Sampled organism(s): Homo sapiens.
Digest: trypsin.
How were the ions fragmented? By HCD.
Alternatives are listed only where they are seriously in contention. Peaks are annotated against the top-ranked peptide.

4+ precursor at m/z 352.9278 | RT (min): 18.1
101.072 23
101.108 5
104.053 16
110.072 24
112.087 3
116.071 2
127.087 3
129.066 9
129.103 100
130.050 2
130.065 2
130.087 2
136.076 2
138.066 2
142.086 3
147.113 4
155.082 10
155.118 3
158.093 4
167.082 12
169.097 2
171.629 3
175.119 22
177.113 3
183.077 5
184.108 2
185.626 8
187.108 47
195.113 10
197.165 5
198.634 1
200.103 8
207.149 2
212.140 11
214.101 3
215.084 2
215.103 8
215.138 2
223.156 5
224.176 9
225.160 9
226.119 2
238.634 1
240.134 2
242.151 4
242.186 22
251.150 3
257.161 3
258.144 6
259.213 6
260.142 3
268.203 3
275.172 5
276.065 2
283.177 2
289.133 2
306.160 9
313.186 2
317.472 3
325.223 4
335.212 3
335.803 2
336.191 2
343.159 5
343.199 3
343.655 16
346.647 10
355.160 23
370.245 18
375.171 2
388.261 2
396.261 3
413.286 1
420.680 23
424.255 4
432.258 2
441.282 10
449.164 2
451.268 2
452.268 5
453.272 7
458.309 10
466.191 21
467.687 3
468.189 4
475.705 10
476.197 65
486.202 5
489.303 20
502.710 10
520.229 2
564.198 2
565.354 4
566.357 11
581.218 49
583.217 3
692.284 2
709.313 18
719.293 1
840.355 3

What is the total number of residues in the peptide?
Residues: 11.

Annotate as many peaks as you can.
175.119 y_1
306.160 y_2
466.191 y_3
581.218 y_4
709.313 y_5
355.160 y_5^2
840.355 y_6
420.680 y_6^2
520.229 y_8^2
242.186 b_2
370.245 b_3
185.626 b_3^2
441.282 b_4
158.093 y_1-NH3
289.133 y_2-NH3
449.164 y_3-NH3
692.284 y_5-NH3
346.647 y_5-NH3^2
475.705 y_7-H2O^2
476.197 y_7-NH3^2
224.176 b_2-H2O
225.160 b_2-NH3
177.113 b_3-NH3^2
424.255 b_4-NH3
212.140 b_4-H2O^2
101.108 a_1
413.286 a_4
200.103 int QA
242.151 int LQ
260.142 int MK
276.065 int DC[Carbamidomethyl]
313.186 int LQA
375.171 int MKD
101.072 Q immonium
104.053 M immonium
112.087 R-NH3 immonium

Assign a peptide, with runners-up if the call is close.
  KLQAQMKDC[Carbamidomethyl]MR (prob. 0.99)

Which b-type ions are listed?
b2, b3 and b4.

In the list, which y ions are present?
y1, y2, y3, y4, y5, y6 and y8.

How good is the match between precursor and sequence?
The computed m/z is 352.9269; the error is therefore +2.5 ppm.

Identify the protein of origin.
Myosin-9 (MYH9, P35579), residues 1642 to 1652.